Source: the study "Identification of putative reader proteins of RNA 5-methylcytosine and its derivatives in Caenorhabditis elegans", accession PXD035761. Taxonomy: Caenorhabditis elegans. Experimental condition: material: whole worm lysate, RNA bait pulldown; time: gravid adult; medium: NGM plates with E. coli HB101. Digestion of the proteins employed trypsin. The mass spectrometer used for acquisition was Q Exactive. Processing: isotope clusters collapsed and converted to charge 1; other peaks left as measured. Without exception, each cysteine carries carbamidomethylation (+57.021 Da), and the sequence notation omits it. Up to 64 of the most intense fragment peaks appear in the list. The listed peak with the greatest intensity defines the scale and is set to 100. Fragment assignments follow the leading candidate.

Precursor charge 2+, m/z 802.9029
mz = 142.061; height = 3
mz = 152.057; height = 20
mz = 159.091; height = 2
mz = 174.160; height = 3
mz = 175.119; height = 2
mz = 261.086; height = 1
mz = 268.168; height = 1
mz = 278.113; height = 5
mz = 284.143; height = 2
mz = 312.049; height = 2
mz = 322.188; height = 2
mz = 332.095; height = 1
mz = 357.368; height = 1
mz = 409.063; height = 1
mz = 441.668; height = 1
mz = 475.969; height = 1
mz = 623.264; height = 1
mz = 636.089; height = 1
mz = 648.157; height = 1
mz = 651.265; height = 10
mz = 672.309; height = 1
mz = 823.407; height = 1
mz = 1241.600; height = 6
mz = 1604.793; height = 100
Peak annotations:
mz,ion
175.119,y1
322.188,y2
823.407,y6
1604.793,precursor
Proposed sequence: (pyro)-QGFPNRVPFQEFR [90%]
Formula: C75H105N21O19 | Monoisotopic mass: 1603.7896 Da | Precursor mass error: +1.1 ppm | Bond coverage: 3 of 12 | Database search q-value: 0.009 | Protein match: Myosin-11 (nmy-1, Q20641) | Organism: Caenorhabditis elegans | Neutral mass: 1603.791 Da | Order taken from the database: Q1-V7, P8-E11